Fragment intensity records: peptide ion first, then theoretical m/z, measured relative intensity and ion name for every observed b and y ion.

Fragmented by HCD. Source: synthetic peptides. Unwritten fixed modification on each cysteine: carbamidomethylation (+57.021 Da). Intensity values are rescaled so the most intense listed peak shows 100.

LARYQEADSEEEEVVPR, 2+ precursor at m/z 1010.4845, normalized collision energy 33
175.119:12 y1 / 185.128:3 b2 / 272.172:47 y2 / 341.230:17 b3 / 371.240:13 y3 / 470.309:35 y4 / 504.293:5 b4 / 582.270:2 b10++ / 599.351:25 y5 / 632.352:3 b5 /
646.791:7 b11++ / 711.313:10 b12++ / 728.394:19 y6 / 761.394:22 b6 / 775.834:16 b13++ / 832.431:8 b7 / 857.436:16 y7 / 918.424:8 y15++ / 947.458:100 b8 / 953.943:3 y16++ /
986.479:5 y8 / 1034.490:3 b9 / 1073.511:89 y9 / 1163.533:15 b10 / 1188.538:11 y10 / 1259.575:26 y11 / 1292.575:10 b11 / 1388.618:10 y12 / 1421.618:9 b12 / 1516.676:3 y13 /
1550.661:13 b13 / 1649.729:5 b14 / 1679.740:5 y14 / 1748.797:5 b15

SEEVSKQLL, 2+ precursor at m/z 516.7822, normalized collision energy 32
132.102:28 y1 / 217.082:100 b2 / 245.186:9 y2 / 346.124:48 b3 / 373.245:7 y3 / 394.693:2 b7++ / 445.193:10 b4 / 501.340:13 y4 / 532.225:6 b5 / 588.372:42 y5 /
660.320:9 b6 / 687.440:22 y6 / 788.378:36 b7 / 816.483:30 y7 / 901.463:10 b8

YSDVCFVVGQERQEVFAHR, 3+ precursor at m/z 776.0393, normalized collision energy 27
175.119:6 y1 / 251.103:7 b2 / 366.130:25 b3 / 465.198:7 b4 / 521.781:3 y8++ / 530.283:1 y4 / 586.302:4 y9++ / 625.229:2 b5 / 629.352:2 y5 / 650.331:3 y10++ /
678.842:32 y11++ / 728.376:31 y12++ / 758.394:4 y6 / 772.297:1 b6 / 777.910:30 y13++ / 851.445:56 y14++ / 886.453:2 y7 / 931.460:100 y15++ / 980.994:24 y16++ / 1038.508:31 y17++ /
1082.024:24 y18++